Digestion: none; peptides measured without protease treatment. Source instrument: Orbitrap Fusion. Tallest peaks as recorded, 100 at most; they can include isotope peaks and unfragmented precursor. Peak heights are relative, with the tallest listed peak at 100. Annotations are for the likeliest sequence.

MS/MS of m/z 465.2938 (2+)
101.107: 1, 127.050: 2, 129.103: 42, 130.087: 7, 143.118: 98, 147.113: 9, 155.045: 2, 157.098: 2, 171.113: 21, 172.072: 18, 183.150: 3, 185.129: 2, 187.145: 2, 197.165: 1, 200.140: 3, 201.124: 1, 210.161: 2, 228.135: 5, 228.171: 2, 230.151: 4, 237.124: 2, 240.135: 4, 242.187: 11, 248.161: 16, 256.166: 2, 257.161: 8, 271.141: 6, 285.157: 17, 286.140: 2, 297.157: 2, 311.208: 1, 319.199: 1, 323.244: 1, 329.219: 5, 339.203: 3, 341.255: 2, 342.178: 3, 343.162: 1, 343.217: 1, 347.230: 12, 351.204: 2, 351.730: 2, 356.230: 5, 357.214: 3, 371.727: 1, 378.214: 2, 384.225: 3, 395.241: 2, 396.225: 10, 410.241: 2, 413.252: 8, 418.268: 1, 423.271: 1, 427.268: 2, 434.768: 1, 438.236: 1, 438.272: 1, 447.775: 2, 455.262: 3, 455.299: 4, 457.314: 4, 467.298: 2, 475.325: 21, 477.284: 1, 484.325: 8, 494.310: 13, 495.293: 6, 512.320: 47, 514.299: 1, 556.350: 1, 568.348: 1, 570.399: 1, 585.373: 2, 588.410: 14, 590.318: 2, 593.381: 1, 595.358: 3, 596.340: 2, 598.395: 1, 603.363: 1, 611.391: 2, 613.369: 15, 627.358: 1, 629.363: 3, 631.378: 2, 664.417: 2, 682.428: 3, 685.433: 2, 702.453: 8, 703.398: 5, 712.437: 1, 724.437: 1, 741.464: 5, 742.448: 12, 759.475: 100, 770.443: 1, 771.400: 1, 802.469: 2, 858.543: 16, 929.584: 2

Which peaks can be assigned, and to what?
101.107 is immonium K; 129.103 is y1-H2O; 130.087 is y1-NH3; 143.118 is a2; 147.113 is y1; 157.098 is int. VG; 171.113 is b2; 172.072 is int. GN; 200.140 is a3; 201.124 is int. VT; 228.135 is b3; 228.171 is int. KV; 230.151 is y2-H2O; 242.187 is int. IK; 248.161 is y2; 271.141 is int. VGN; 285.157 is int. GNI; 329.219 is y3-H2O; 341.255 is int. IKV; 342.178 is b4; 343.217 is y6-NH3 2+; 347.230 is y3; 351.730 is y6 2+; 356.230 is int. NIK; 371.727 is y7-NH3 2+; 384.225 is int. VGNI; 413.252 is int. GNIK; 427.268 is a5; 438.236 is b5-NH3; 455.262 is b5; 455.299 is int. NIKV; 457.314 is y4-H2O; 475.325 is y4; 570.399 is y5-H2O; 588.410 is y5; 664.417 is b7-H2O; 682.428 is b7; 685.433 is y6-NH3; 702.453 is y6; 741.464 is y7-H2O; 742.448 is y7-NH3; 759.475 is y7; 858.543 is y8; 929.584 is p

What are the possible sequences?
- AVGNIKVTK	99%

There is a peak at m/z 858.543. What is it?
The signal at m/z 858.543 corresponds to y8, namely the last 8 residues (VGNIKVTK), charge 1+.

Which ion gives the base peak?
The ion observed at m/z 759.475 is y7. It represents the last 7 residues (GNIKVTK), charge 1+.

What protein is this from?
ATP-dependent RNA helicase DDX18 (DDX18, Q9NVP1), residues 77 to 85.

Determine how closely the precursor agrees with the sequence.
The mass error is +2.7 ppm, as the calculated m/z is 465.2926.